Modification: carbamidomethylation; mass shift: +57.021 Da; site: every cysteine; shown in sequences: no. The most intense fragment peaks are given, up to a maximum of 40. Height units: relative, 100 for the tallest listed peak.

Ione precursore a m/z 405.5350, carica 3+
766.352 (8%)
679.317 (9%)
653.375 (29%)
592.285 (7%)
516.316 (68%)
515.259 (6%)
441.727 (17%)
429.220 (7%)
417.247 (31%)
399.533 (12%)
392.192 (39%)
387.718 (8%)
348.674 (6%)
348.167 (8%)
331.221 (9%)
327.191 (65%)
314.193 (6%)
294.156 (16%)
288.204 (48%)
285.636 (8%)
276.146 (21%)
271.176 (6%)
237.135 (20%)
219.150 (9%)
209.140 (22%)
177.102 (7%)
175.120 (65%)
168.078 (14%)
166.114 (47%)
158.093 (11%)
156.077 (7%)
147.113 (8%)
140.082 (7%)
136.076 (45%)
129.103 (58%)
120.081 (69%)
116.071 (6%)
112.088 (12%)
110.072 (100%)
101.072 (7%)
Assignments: [(175.120, "y(1)"), (331.221, "y(2)"), (166.114, "y(2)(2+)"), (348.674, "y(5)(2+)"), (392.192, "y(6)(2+)"), (441.727, "y(7)(2+)"), (515.259, "y(8)(2+)"), (314.193, "y(2)-NH3"), (429.220, "y(3)-NH3"), (592.285, "y(4)-NH3"), (679.317, "y(5)-NH3"), (766.352, "y(6)-NH3"), (168.078, "b(2)-H2O"), (101.072, "a(1)"), (158.093, "a(2)"), (399.533, "parent-H2O(3+)"), (112.088, "immonium R-NH3"), (120.081, "immonium F"), (136.076, "immonium Y")]
Match: QGFVSSYDRR
Confidence: confident
PTMs: none | Molecular formula: C52H79N17O17 | Matched intensity: 42% | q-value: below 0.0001 | Protein: Endonuclease (NCU00030, Q7RY75) | Species: Neurospora crassa | Precursor neutral mass: 1213.583 Da | Stretches of unproven order: Q1-G2, S6-D8

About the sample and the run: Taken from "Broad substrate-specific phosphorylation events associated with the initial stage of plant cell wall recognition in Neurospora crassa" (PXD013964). The sample comes from Neurospora crassa. Conditions of this sample: strain: FGSC 2489; genotype: wild type; medium: Vogel's salts, pre-grown on 2% sucrose; treatment: D-xylose; dose: 2 mM; time: 2 minute. The protein sample was treated with trypsin for digestion. Run on Q Exactive.